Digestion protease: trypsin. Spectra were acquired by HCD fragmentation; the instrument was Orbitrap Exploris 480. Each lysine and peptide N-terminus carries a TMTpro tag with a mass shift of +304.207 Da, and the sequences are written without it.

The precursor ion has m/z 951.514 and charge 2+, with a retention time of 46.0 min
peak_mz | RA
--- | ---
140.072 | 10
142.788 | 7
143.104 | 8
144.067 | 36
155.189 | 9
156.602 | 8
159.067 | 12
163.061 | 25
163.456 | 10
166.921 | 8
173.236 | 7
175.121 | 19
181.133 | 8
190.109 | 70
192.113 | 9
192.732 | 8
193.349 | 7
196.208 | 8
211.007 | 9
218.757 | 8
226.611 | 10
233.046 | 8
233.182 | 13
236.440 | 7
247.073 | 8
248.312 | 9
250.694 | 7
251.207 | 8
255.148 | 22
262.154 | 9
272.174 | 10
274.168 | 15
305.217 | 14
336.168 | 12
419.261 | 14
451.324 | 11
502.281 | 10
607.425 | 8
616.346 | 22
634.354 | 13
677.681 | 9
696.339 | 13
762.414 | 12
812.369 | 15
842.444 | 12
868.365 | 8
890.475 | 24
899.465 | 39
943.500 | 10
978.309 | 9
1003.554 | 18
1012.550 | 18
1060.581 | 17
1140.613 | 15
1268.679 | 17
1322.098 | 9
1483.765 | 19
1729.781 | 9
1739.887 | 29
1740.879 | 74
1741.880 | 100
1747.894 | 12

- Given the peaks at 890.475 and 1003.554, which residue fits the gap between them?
  A gap of 113.079 fits leucine or isoleucine (L/I), residue mass 113.084.

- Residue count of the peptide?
  Residue count: 15.

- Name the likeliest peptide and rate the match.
  NSQQQLGPEVSASPR 0.99

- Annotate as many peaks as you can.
  175.121 [y1], 255.148 [y2-NH3], 272.174 [y2], 305.217 [intact tag], 419.261 [b1], 616.346 [y6], 634.354 [b3], 762.414 [b4], 842.444 [y8], 890.475 [b5], 899.465 [y9], 1003.554 [b6], 1012.550 [y10], 1060.581 [b7], 1140.613 [y11], 1268.679 [y12], 1483.765 [y14]

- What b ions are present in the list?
  b1, b3, b4, b5, b6 and b7.